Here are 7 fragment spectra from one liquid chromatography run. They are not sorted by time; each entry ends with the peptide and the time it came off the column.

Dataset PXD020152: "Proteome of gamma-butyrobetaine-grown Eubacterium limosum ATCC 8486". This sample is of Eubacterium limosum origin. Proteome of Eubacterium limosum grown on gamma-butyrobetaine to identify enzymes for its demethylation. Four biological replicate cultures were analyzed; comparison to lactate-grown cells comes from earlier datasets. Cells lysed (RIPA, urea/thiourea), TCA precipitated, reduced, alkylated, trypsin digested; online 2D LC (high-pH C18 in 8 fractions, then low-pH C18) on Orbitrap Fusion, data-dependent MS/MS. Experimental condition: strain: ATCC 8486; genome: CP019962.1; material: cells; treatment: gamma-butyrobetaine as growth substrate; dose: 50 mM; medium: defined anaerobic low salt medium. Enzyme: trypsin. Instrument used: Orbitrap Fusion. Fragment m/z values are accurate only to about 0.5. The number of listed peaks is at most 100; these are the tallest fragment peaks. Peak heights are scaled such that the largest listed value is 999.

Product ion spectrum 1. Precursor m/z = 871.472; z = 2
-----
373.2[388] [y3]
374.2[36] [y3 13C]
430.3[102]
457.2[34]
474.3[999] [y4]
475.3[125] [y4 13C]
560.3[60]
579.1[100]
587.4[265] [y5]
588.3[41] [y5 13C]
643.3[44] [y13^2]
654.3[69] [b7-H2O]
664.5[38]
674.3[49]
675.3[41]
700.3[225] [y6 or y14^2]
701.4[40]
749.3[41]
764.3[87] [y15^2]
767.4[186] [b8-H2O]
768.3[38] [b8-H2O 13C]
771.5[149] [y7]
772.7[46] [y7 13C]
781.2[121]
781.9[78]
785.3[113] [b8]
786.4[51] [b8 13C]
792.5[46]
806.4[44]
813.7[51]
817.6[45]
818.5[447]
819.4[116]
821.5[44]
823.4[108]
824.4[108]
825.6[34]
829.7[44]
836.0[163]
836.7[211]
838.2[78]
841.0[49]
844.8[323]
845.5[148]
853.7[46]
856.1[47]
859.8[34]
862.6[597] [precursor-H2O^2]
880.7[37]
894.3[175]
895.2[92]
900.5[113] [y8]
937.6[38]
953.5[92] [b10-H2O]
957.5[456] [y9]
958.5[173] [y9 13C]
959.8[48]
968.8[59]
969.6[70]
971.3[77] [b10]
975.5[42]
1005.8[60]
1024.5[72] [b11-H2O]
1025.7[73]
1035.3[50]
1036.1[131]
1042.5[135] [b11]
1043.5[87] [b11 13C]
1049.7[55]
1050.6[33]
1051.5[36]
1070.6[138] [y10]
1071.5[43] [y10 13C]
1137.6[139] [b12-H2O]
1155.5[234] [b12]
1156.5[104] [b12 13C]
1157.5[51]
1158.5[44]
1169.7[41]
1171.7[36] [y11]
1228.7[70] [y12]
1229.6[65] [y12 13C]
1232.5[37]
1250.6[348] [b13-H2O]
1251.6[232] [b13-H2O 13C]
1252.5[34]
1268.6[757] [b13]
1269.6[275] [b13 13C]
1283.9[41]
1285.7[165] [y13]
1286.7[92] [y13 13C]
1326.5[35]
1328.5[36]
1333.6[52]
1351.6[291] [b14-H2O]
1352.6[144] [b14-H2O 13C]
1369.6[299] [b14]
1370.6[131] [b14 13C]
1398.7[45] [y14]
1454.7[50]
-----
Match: VDELGGTLGEALLTPTR (firm, 99%)
Elution time: 34.5 minutes

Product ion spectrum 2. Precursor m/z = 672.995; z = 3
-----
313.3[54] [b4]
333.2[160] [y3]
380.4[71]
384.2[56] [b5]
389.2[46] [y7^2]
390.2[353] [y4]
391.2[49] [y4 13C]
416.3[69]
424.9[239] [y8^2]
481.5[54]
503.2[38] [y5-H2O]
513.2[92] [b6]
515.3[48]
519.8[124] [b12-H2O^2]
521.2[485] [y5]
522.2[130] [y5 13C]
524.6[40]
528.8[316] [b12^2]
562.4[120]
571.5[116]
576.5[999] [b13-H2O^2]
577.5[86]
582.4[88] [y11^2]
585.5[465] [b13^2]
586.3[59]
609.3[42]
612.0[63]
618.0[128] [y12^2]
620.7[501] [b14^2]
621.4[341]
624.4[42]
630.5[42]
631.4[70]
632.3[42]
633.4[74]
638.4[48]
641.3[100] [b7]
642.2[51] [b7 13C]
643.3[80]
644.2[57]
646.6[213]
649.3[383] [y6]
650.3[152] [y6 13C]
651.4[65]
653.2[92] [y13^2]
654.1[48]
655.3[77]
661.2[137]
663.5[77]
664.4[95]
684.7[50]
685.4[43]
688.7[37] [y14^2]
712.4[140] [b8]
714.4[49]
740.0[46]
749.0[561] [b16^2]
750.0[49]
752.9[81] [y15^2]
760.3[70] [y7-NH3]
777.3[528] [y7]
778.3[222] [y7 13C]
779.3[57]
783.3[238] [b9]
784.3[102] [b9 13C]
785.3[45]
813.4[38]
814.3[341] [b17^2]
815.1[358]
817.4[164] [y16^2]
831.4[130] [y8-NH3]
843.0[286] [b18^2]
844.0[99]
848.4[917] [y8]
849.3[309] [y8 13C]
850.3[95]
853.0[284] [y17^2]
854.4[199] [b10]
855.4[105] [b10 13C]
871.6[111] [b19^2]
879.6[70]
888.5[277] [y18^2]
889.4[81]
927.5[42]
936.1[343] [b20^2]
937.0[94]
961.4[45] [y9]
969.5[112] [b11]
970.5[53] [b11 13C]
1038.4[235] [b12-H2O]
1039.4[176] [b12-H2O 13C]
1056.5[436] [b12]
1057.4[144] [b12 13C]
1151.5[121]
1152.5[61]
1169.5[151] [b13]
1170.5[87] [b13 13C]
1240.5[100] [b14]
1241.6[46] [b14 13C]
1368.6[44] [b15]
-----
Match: AGIAAEQAAADSIAQQMGGEK (firm, 99%)
Elution time: 31.5 minutes

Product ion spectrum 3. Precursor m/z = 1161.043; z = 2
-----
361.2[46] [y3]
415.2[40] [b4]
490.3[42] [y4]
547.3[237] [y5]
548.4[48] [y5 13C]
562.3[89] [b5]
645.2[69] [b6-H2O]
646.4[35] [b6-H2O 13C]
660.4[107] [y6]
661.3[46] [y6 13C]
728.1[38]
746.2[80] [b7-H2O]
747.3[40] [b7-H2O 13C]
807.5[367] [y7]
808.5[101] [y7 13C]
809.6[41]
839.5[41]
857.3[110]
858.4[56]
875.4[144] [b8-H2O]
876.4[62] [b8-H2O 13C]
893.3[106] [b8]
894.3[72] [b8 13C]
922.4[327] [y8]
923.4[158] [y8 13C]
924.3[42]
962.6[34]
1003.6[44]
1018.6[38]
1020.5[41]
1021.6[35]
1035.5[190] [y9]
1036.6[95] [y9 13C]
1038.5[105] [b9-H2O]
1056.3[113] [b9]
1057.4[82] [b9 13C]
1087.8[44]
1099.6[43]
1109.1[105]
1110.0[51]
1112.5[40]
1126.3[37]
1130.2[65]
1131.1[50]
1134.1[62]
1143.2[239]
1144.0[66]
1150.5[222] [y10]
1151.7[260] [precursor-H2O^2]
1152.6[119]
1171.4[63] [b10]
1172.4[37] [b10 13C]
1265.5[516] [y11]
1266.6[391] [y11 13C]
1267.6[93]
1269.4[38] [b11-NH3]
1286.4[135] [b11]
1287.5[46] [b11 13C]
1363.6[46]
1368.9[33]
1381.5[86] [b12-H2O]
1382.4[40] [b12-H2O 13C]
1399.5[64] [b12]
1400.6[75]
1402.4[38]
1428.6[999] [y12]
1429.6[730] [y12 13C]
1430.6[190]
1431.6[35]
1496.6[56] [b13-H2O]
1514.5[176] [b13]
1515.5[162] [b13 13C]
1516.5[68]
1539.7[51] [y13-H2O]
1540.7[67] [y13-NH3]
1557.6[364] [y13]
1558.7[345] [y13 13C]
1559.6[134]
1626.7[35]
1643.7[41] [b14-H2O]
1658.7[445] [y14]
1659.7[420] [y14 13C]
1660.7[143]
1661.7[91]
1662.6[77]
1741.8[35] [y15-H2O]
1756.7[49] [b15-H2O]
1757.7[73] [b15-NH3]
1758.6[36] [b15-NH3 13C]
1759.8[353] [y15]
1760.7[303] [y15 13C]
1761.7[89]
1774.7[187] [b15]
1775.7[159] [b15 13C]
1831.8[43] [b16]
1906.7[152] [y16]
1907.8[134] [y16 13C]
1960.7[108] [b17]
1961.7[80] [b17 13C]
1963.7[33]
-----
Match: IGDEFTTEYDDLDFLGEITK (firm, 99%)
Elution time: 39.9 minutes

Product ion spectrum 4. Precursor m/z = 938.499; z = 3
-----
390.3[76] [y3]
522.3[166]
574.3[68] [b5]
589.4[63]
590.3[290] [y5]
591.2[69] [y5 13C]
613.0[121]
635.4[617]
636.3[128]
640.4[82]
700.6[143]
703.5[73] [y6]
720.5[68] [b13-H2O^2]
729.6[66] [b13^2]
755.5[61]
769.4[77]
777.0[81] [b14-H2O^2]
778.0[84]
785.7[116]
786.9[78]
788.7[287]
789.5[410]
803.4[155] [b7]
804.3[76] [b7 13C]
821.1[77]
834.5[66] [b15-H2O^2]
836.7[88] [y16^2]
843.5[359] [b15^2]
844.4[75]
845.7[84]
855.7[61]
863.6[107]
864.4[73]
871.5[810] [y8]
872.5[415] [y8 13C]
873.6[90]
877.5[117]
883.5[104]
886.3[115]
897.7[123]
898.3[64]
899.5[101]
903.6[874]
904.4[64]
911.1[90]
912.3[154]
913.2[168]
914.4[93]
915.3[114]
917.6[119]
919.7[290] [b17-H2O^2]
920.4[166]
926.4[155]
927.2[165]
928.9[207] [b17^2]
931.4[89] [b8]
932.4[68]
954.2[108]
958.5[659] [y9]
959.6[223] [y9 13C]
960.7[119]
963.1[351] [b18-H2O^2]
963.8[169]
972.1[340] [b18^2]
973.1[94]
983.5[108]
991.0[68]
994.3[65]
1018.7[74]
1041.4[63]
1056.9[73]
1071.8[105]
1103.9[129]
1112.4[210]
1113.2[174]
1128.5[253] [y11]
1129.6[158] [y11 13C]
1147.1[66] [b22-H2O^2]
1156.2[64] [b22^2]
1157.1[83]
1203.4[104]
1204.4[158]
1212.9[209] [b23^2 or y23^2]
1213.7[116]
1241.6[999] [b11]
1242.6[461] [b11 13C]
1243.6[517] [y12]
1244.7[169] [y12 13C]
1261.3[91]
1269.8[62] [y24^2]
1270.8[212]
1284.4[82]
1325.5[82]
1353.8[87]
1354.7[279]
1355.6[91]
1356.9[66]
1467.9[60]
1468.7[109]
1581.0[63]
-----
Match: QFLGQTQKPNVESIDGLSPAISIDQK (firm, 99%)
Elution time: 31.8 minutes

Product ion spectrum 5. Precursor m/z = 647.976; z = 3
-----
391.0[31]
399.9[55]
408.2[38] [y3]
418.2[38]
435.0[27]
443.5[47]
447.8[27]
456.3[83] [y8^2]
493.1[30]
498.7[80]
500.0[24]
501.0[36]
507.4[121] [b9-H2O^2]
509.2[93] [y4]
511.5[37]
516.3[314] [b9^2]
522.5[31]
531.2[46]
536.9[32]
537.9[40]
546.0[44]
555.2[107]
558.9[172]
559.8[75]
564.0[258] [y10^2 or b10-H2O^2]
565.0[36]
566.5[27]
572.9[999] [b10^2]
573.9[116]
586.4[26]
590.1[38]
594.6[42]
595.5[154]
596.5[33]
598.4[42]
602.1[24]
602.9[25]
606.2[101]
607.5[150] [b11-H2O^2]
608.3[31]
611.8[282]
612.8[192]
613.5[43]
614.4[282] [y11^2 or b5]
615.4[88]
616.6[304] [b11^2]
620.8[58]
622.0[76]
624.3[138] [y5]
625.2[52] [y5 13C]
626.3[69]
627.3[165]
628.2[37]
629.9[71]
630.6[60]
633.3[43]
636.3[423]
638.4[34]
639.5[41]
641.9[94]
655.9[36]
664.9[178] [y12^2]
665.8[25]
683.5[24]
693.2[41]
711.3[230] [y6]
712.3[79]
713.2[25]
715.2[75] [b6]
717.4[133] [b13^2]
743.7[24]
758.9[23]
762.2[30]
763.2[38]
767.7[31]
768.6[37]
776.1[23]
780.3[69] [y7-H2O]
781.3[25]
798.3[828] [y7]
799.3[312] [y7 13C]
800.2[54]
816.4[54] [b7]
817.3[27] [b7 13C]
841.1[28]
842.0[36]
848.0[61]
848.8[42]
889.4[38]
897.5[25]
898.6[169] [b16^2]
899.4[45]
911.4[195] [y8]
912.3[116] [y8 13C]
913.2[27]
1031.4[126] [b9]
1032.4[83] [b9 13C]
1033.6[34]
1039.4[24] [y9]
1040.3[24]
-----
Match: NKEEITTSQISSDTC(cam)TK (firm, 99%)
Elution time: 22.4 minutes

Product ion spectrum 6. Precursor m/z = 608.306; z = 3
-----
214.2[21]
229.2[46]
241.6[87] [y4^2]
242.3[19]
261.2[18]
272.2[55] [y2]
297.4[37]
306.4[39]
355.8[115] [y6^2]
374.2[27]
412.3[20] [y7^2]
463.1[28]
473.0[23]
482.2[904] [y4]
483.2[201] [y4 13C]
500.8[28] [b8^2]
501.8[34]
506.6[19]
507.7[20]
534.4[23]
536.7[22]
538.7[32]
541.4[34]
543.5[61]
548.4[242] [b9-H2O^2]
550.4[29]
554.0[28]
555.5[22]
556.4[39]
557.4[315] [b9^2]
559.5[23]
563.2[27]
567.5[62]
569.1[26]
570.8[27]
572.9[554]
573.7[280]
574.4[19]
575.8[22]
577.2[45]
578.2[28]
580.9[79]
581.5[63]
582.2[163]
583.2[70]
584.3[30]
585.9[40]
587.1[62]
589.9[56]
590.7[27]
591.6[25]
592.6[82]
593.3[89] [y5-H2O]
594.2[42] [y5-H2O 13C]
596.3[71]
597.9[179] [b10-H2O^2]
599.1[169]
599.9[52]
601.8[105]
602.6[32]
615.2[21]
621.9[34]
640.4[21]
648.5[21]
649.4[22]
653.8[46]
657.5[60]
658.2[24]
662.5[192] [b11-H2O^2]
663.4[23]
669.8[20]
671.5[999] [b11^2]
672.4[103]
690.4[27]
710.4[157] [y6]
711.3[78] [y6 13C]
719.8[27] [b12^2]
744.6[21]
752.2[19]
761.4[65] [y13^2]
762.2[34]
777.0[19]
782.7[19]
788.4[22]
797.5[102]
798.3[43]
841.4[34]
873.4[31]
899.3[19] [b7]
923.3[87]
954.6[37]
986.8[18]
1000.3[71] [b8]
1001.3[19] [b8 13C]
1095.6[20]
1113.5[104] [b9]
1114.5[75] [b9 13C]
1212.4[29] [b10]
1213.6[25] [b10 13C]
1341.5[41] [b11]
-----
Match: DWTEHTETIVEPLPR (firm, 99%)
Elution time: 29.8 minutes

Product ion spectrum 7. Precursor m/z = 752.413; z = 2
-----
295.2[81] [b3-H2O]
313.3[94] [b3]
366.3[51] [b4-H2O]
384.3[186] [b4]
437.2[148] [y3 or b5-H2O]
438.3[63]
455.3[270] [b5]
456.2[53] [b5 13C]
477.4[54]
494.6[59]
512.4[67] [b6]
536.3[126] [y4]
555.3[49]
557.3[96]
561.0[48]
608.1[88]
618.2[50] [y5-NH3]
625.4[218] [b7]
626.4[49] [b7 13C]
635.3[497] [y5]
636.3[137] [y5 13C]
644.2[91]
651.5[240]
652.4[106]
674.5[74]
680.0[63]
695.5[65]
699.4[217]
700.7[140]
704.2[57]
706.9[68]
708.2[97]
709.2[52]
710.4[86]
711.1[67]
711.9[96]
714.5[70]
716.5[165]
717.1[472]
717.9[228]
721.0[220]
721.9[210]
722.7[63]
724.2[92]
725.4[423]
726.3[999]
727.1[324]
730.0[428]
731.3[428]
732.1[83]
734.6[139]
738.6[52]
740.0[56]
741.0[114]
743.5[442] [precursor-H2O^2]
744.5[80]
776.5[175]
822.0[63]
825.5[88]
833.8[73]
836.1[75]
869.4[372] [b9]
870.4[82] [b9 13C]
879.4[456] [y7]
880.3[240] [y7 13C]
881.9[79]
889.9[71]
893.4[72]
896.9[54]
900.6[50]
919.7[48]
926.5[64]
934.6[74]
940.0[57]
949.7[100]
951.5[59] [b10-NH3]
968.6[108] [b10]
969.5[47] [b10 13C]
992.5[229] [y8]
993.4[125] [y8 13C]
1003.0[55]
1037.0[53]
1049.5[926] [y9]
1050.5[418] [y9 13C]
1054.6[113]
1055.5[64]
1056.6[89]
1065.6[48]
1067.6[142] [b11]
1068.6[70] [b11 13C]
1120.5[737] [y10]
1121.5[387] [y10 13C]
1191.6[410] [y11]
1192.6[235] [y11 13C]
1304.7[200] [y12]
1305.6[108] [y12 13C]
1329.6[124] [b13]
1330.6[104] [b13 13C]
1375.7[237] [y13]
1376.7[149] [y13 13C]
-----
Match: KALAAGIEDVVFDR (firm, 99%)
Elution time: 31.6 minutes